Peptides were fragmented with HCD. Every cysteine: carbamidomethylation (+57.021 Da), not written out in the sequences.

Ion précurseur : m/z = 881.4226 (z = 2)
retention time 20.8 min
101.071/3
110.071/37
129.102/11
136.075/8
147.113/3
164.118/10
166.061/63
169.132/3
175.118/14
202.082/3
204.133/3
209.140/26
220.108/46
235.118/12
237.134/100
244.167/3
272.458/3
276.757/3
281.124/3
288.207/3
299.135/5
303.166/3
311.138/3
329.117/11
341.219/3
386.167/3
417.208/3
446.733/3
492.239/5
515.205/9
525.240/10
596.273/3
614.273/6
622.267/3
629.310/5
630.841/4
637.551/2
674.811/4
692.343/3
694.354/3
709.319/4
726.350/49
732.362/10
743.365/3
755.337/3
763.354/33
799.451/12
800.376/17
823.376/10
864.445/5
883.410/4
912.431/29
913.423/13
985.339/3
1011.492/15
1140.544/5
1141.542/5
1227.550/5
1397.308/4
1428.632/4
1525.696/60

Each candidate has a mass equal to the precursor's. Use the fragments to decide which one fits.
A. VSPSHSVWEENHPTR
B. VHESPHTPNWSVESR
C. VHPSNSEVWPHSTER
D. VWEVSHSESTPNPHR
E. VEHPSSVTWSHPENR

Pick C, VHPSNSEVWPHSTER. The b and y ions that match come to 2 for A, 4 for B, 10 for C, 1 for D and 1 for E.

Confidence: secure
Peak identities:
110.071 → Imm-H
175.118 → y1
202.082 → int. SN
209.140 → a2
235.118 → int. HP
237.134 → b2
281.124 → int. PSN-H2O
299.135 → int. PSN
386.167 → int. PSNS
492.239 → y4
515.205 → int. PSNSE
614.273 → int. PSNSEV
709.319 → y6-NH3
726.350 → y6
763.354 → y13^2
823.376 → y14-NH3^2
912.431 → y7
1011.492 → y8
1140.544 → y9
1141.542 → y9 iso1
1428.632 → y12
1525.696 → y13